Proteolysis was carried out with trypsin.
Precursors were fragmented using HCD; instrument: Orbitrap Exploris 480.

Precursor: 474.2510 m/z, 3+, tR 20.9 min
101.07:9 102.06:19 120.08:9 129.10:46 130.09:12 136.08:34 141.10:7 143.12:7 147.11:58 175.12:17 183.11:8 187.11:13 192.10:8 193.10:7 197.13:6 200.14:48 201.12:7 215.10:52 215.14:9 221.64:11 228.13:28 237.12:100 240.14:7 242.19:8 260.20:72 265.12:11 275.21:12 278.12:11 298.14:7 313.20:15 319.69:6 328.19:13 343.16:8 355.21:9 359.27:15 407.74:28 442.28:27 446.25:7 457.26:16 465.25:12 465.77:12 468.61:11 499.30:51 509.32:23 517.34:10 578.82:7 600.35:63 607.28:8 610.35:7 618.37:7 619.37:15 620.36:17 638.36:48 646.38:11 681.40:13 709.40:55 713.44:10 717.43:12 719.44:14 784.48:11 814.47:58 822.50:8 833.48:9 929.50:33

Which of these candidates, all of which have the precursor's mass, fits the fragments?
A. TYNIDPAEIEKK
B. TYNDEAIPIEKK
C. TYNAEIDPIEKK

It's A: TYNIDPAEIEKK.

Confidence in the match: 0.99
Assignments: 102.06 imm(E); 129.10 y1-H2O; 130.09 y1-NH3; 136.08 imm(Y); 147.11 y1; 237.12 a2; 265.12 b2; 275.21 y2; 298.14 internal-PAE; 343.16 internal-NID; 407.74 y7(2+); 465.25 y8(2+); 517.34 y4; 578.82 y10(2+); 607.28 b5; 646.38 y5; 814.47 y7; 929.50 y8